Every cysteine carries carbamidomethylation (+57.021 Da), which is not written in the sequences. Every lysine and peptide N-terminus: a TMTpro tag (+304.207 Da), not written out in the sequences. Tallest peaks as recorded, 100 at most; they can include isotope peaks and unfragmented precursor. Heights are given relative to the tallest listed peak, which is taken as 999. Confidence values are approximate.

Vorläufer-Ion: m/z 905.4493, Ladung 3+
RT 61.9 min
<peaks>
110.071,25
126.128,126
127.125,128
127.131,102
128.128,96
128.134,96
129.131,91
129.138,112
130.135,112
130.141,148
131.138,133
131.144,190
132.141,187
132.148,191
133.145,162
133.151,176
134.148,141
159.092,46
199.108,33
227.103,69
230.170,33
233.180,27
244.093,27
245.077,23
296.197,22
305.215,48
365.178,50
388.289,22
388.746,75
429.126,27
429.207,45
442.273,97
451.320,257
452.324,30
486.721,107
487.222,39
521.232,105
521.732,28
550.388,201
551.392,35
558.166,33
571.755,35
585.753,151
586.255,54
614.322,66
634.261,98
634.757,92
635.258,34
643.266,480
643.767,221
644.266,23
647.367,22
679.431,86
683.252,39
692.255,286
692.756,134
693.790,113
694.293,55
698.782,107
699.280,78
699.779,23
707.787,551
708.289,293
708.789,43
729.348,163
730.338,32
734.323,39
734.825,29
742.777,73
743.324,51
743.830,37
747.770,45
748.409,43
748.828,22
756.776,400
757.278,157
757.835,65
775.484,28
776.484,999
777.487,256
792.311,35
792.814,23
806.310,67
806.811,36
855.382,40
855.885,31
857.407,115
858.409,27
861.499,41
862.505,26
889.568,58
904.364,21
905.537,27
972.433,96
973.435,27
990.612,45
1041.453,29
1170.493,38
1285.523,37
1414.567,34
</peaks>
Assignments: {"451.320": "y1", "550.388": "y2", "679.431": "y3", "776.484": "y4", "388.746": "y4²⁺", "889.568": "y5", "990.612": "y6", "442.273": "b1", "614.322": "b3", "729.348": "b4", "365.178": "b4²⁺", "857.407": "b5", "429.207": "b5²⁺", "972.433": "b6", "486.721": "b6²⁺", "692.255": "b9²⁺", "756.776": "b10²⁺", "806.310": "b11²⁺", "1041.453": "b7-H3PO4", "521.232": "b7-H3PO4²⁺", "1170.493": "b8-H3PO4", "585.753": "b8-H3PO4²⁺", "1285.523": "b9-H3PO4", "643.266": "b9-H3PO4²⁺", "683.252": "b9-H2O²⁺", "1414.567": "b10-H3PO4", "707.787": "b10-H3PO4²⁺", "747.770": "b10-H2O²⁺", "199.108": "int(PE-CO)", "227.103": "int(PE)", "244.093": "int(DQ)", "245.077": "int(ED)", "110.071": "Imm-H", "305.215": "cleaved tag", "126.128": "reporter", "127.125": "reporter", "127.131": "reporter", "128.128": "reporter", "128.134": "reporter", "129.131": "reporter", "129.138": "reporter", "130.135": "reporter", "130.141": "reporter", "131.138": "reporter", "131.144": "reporter", "132.141": "reporter", "132.148": "reporter", "133.145": "reporter", "133.151": "reporter", "134.148": "reporter", "452.324": "y1 M+1", "487.222": "b6²⁺ M+1", "521.732": "b7-H3PO4²⁺ M+1", "551.392": "y2 M+1", "586.255": "b8-H3PO4²⁺ M+1", "643.767": "b9-H3PO4²⁺ M+1", "644.266": "b9-H3PO4²⁺ M+2", "692.756": "b9²⁺ M+1", "708.289": "b10-H3PO4²⁺ M+1", "708.789": "b10-H3PO4²⁺ M+2", "757.278": "b10²⁺ M+1", "777.487": "y4 M+1", "806.811": "b11²⁺ M+1", "858.409": "b5 M+1", "973.435": "b6 M+1"}
Candidate: HGDDQDS[Phospho]EDEVLTIPEVK
P(correct): 90%
Chemical formula: C100[13C]14H183N24[15N]4O45P | Mass error: +10.3 ppm | Backbone bonds with an ion: 14 of 17 | Taxon: Homo sapiens | Peptide ends: one end was not made by the enzyme

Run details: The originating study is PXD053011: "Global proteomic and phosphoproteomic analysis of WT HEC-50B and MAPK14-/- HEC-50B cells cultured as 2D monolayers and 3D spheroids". This one is from Homo sapiens. Sample details: strain: HEC-50B; material: cells; time: 12 days culture; extract: phosphopeptides (Fe-NTA enrichment); mixed conditions: wild type and MAPK14 knockout, 2D monolayer and 3D spheroid; fraction: 1. Enzyme: trypsin. For these measurements the instrument was Orbitrap Exploris 480 and fragmentation was done by HCD.